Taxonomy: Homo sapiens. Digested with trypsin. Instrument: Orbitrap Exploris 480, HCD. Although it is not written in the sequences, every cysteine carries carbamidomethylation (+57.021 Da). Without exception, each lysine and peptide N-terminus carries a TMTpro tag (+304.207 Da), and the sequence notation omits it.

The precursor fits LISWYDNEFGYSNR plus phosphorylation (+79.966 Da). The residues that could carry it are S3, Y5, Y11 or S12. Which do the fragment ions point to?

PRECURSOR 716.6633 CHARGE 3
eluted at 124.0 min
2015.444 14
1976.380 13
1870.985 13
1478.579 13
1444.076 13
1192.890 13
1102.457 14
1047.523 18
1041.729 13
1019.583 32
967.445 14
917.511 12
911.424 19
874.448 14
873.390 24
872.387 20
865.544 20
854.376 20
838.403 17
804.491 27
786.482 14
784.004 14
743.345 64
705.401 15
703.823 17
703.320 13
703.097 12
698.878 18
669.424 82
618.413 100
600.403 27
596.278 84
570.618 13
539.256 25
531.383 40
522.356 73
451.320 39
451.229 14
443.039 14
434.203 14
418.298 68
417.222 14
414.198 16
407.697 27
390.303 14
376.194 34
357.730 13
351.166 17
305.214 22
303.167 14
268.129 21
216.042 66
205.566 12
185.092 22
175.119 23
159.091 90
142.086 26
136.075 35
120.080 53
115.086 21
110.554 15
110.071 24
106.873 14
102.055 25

The site is Y5, that is, LISWY(ph)DNEFGYSNR. A fit to b3 at 618.413 and b4 at 804.491 is obtained with Y5 and not with S3. The ions y4 at 539.256, y5 at 596.278 and y6 at 743.345 fit Y5 and not Y11. y3 at 376.194, y5 at 596.278 and y6 at 743.345: consistent with Y5, not with S12.

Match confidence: very high
Ion assignments: y1 +R 175.12, y3 +SN 376.19, y4 +Y 539.26, y5 +G 596.28, y6 +F 743.35, y7 +E 872.39, b1 +L 418.30, b2 +I 531.38, b3 +S 618.41, b4 +W 804.49, b5 +Y(ph) 1047.52, y7-18 854.38, b3-18 600.40, b4-18 786.48, a1 390.30, imm(E) 102.06, imm(F) 120.08, imm(Y) 136.08, imm(W) 159.09, imm(Y(ph)) 216.04, intact tag 305.21